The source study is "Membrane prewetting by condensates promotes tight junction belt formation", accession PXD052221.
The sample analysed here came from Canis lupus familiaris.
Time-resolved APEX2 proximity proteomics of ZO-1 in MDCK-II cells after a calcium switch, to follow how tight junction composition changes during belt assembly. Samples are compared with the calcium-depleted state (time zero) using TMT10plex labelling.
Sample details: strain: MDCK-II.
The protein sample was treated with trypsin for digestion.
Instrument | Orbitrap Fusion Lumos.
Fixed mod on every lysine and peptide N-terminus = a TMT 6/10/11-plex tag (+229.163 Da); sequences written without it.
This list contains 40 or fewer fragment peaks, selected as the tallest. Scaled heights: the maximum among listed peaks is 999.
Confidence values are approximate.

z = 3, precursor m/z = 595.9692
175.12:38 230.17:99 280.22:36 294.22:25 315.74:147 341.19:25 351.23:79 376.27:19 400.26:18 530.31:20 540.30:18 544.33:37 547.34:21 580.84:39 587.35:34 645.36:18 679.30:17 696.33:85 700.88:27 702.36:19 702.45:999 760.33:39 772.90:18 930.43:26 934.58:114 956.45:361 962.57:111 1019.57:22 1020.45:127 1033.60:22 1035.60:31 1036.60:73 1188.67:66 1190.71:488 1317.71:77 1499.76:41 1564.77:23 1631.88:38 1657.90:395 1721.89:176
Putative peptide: KDPYPEEM(ox)M(ox)R
Match confidence: very strong, 99%
Modifications: oxidation on M8 and oxidation on M9
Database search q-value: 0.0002
Residues whose order the peaks leave open: none
Labelled peaks: 175.12 [y1 +R] | 294.22 [b1++ +K] | 702.45 [b2 +D] | 400.26 [b3++ +P] | 962.57 [b4 +Y] | 530.31 [b5++ +P] | 1188.67 [b6 +E] | 1317.71 [b7 +E] | 760.33 [y6-CH4SO] | 1020.45 [y8-CH4SO] | 934.58 [a4] | 230.17 [whole tag]